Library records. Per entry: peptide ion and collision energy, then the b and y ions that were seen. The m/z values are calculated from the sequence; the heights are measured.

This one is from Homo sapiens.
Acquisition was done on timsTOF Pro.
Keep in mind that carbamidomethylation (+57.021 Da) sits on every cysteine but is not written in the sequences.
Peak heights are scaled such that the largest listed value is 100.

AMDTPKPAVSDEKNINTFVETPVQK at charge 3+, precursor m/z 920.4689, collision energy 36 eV
[374.240, 100%] <y(3)>
[471.293, 35%] <y(4)>
[572.340, 70%] <y(5)>
[701.383, 15%] <y(6)>
[742.856, 80%] <b(14)(2+)>
[800.451, 30%] <y(7)>
[823.941, 85%] <y(14)(2+)>
[1145.057, 35%] <b(21)(2+)>
[1162.610, 36%] <y(10)>

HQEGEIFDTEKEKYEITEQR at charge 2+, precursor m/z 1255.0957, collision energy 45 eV
[303.178, 91%] <y(2)>
[581.231, 31%] <b(5)>
[694.315, 92%] <b(6)>
[938.458, 81%] <y(7)>
[956.411, 66%] <b(8)>
[1186.501, 17%] <b(10)>
[1323.690, 100%] <y(10)>

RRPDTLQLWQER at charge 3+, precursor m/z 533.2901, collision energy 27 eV
[263.148, 75%] <b(4)(2+)>
[304.162, 10%] <y(2)>
[366.195, 39%] <y(5)(2+)>
[370.214, 49%] <b(6)(2+)>
[432.220, 77%] <y(3)>
[434.243, 63%] <b(7)(2+)>
[490.785, 61%] <b(8)(2+)>
[525.289, 38%] <b(4)>
[537.291, 55%] <y(8)(2+)>
[583.825, 29%] <b(9)(2+)>
[618.299, 77%] <y(4)>
[647.854, 59%] <b(10)(2+)>
[712.376, 100%] <b(11)(2+)>
[721.381, 43%] <y(11)(2+)>
[731.383, 74%] <y(5)>
[739.421, 20%] <b(6)>
[859.442, 26%] <y(6)>
[867.480, 20%] <b(7)>
[1073.574, 43%] <y(8)>

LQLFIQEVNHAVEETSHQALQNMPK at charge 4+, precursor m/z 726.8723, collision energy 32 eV
[242.150, 100%] <b(2)>
[244.166, 35%] <y(2)>
[355.234, 38%] <b(3)>
[365.699, 69%] <y(6)(2+)>
[375.206, 29%] <y(3)>
[489.249, 56%] <y(4)>
[502.302, 38%] <b(4)>
[533.777, 49%] <y(9)(2+)>
[577.293, 59%] <y(10)(2+)>
[615.386, 47%] <b(5)>
[617.308, 21%] <y(5)>
[692.338, 45%] <y(12)(2+)>
[730.392, 44%] <y(6)>
[743.445, 29%] <b(6)>
[801.429, 48%] <y(7)>
[806.393, 43%] <y(14)(2+)>
[841.912, 58%] <y(15)(2+)>
[910.441, 11%] <y(16)(2+)>
[929.487, 46%] <y(8)>
[967.463, 21%] <y(17)(2+)>
[971.556, 22%] <b(8)>
[1066.546, 19%] <y(9)>
[1081.518, 10%] <y(19)(2+)>
[1145.548, 34%] <y(20)(2+)>
[1202.090, 35%] <y(21)(2+)>
[1275.624, 53%] <y(22)(2+)>

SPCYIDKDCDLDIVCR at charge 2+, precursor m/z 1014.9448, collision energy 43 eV
[345.123, 43%] <b(3)>
[434.218, 10%] <y(3)>
[508.186, 100%] <b(4)>
[547.302, 43%] <y(4)>
[621.270, 33%] <b(5)>
[662.329, 42%] <y(5)>
[736.297, 46%] <b(6)>
[775.413, 22%] <y(6)>
[864.392, 9%] <b(7)>
[890.440, 34%] <y(7)>
[979.419, 9%] <b(8)>
[1165.498, 25%] <y(9)>
[1293.593, 27%] <y(10)>
[1684.767, 20%] <y(13)>

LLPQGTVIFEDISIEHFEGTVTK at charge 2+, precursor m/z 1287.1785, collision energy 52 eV
[448.277, 14%] <y(4)>
[505.298, 100%] <y(5)>
[509.308, 63%] <b(5)>
[610.356, 12%] <b(6)>
[634.341, 30%] <y(6)>
[709.424, 30%] <b(7)>
[781.409, 48%] <y(7)>
[822.508, 43%] <b(8)>
[918.468, 13%] <y(8)>
[969.577, 12%] <b(9)>
[1047.510, 12%] <y(9)>
[1098.619, 13%] <b(10)>
[1247.627, 42%] <y(11)>

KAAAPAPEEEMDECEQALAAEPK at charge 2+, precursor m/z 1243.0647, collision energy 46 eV
[244.166, 53%] <y(2)>
[342.214, 88%] <b(4)>
[373.208, 51%] <y(3)>
[439.266, 36%] <b(5)>
[444.245, 22%] <y(4)>
[510.303, 57%] <b(6)>
[515.282, 32%] <y(5)>
[628.366, 20%] <y(6)>
[699.404, 23%] <y(7)>
[736.399, 53%] <b(8)>
[827.462, 35%] <y(8)>
[865.441, 58%] <b(9)>
[956.505, 44%] <y(9)>
[994.484, 54%] <b(10)>
[1116.535, 42%] <y(10)>
[1245.578, 100%] <y(11)>
[1369.594, 10%] <b(13)>

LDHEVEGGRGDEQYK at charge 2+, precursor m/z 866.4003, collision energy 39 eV
[310.176, 43%] <y(2)>
[366.177, 62%] <b(3)>
[438.235, 80%] <y(3)>
[495.220, 41%] <b(4)>
[567.277, 25%] <y(4)>
[594.288, 33%] <b(5)>
[723.331, 100%] <b(6)>
[895.427, 14%] <y(7)>
[993.475, 26%] <b(9)>
[1009.470, 55%] <y(9)>
[1165.523, 24%] <b(11)>
[1237.581, 53%] <y(11)>
[1294.566, 40%] <b(12)>

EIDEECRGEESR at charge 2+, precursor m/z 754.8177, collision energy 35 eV
[243.134, 22%] <b(2)>
[262.151, 20%] <y(2)>
[391.194, 38%] <y(3)>
[577.258, 61%] <y(5)>
[616.246, 100%] <b(5)>
[733.359, 35%] <y(6)>
[989.399, 21%] <b(8)>
[1247.484, 21%] <b(10)>